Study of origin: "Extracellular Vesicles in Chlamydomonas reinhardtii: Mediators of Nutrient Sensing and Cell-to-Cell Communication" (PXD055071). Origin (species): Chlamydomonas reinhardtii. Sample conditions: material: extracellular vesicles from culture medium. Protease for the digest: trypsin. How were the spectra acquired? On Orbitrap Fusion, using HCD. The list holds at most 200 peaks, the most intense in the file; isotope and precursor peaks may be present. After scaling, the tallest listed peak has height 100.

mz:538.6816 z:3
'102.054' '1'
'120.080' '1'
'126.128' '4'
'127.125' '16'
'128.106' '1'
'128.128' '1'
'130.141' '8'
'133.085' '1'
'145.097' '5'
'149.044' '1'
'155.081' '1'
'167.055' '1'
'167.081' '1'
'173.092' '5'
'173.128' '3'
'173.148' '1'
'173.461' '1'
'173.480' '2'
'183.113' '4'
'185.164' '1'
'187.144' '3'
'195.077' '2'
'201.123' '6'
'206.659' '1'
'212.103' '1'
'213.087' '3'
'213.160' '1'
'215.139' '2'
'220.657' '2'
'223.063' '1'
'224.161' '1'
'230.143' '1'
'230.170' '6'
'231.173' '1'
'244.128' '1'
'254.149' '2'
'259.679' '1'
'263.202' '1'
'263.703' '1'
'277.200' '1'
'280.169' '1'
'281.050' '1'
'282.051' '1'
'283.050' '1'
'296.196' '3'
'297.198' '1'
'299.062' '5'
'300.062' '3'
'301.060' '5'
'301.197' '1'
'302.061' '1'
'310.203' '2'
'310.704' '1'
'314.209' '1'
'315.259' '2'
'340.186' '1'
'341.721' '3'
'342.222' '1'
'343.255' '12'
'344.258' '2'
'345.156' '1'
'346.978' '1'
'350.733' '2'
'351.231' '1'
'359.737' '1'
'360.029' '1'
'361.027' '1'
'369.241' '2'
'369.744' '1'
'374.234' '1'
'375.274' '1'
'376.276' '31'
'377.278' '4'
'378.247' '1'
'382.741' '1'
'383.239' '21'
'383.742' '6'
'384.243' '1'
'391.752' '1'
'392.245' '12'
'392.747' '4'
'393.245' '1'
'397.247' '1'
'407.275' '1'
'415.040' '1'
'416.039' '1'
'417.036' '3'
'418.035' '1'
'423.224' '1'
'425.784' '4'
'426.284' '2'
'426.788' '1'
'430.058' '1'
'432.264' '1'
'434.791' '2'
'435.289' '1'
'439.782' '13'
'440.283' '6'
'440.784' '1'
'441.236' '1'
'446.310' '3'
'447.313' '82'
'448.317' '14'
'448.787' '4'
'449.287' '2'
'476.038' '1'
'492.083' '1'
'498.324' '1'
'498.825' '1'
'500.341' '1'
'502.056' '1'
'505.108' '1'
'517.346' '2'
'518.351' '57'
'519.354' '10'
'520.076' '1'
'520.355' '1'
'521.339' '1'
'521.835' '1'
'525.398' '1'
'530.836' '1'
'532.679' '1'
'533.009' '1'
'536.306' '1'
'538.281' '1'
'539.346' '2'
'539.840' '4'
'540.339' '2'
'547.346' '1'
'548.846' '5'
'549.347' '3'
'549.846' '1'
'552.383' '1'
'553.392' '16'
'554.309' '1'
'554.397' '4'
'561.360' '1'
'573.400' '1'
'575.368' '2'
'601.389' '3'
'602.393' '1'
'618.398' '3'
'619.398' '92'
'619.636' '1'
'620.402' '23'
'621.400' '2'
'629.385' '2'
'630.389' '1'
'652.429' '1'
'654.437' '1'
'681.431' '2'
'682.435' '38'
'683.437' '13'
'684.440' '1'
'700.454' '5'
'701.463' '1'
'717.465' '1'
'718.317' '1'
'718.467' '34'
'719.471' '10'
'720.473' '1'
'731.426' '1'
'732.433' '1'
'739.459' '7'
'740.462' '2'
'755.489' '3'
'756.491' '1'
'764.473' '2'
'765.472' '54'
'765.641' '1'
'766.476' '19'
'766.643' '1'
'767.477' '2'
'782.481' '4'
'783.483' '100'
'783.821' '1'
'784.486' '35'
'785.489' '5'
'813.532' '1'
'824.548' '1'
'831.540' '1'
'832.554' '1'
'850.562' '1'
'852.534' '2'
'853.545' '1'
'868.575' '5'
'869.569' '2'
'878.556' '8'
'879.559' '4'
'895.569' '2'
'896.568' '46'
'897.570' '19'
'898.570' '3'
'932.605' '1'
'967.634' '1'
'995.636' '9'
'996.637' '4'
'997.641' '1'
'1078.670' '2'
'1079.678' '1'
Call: [+229.1629]-LPLETIVTAAK[+229.1629]
Probability correct: 99%
Formula: C69[13C]8H134N14[15N]2O20; Calculated monoisotopic mass: 1613.0169 Da; Precursor error: +3.7 ppm; Bonds covered: 10 of 10; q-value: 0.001; Source protein: AAA+ ATPase domain-containing protein (CHLRE_17g747247v5, A0A2K3CS49); Protein positions: 1021-1031; Taxon: Chlamydomonas reinhardtii
Fragment assignments: {"102.054": "immonium E", "126.128": "tag reporter", "127.125": "tag reporter", "128.128": "tag reporter", "130.141": "tag reporter", "145.097": "int TA-CO", "155.081": "int TA-H2O", "173.092": "int TA", "173.128": "int VT-CO", "183.113": "int VT-H2O", "185.164": "int IV-CO", "187.144": "int TI-CO", "201.123": "int VT", "213.160": "int IV", "215.139": "int TI", "224.161": "y_2²⁺", "230.170": "tag ion", "231.173": "tag ion M+1", "244.128": "int TAA", "259.679": "y_3²⁺", "296.196": "int TIV-H2O", "297.198": "int TIV-H2O M+1", "301.197": "y_4-H2O²⁺", "310.203": "y_4²⁺", "310.704": "y_4²⁺ M+1", "314.209": "int TIV", "315.259": "a_1", "340.186": "int PLE", "343.255": "b_1", "344.258": "b_1 M+1", "350.733": "y_5-H2O²⁺", "351.231": "y_5-H2O²⁺ M+1", "359.737": "y_5²⁺", "376.276": "y_1", "377.278": "y_1 M+1", "392.245": "y_9³⁺", "407.275": "y_6-H2O²⁺", "441.236": "int PLET", "447.313": "y_2", "448.317": "y_2 M+1", "500.341": "y_3-H2O", "518.351": "y_3", "519.354": "y_3 M+1", "520.355": "y_3 M+2", "525.398": "a_3", "532.679": "precursor-H2O³⁺", "533.009": "precursor-H2O³⁺ M+1", "553.392": "b_3", "554.397": "b_3 M+1", "601.389": "y_4-H2O", "602.393": "y_4-H2O M+1", "619.398": "y_4", "620.402": "y_4 M+1", "621.400": "y_4 M+2", "654.437": "a_4", "682.435": "b_4", "683.437": "b_4 M+1", "684.440": "b_4 M+2", "700.454": "y_5-H2O", "701.463": "y_5-H2O M+1", "718.467": "y_5", "719.471": "y_5 M+1", "720.473": "y_5 M+2", "755.489": "a_5", "756.491": "a_5 M+1", "765.472": "b_5-H2O", "766.476": "b_5-H2O M+1", "767.477": "b_5-H2O M+2", "783.483": "b_5", "784.486": "b_5 M+1", "785.489": "b_5 M+2", "868.575": "a_6", "878.556": "b_6-H2O", "879.559": "b_6-H2O M+1", "896.568": "b_6", "897.570": "b_6 M+1", "898.570": "b_6 M+2", "932.605": "y_7", "967.634": "a_7", "995.636": "b_7", "996.637": "b_7 M+1", "997.641": "b_7 M+2", "1078.670": "b_8-H2O", "1079.678": "b_8-H2O M+1"}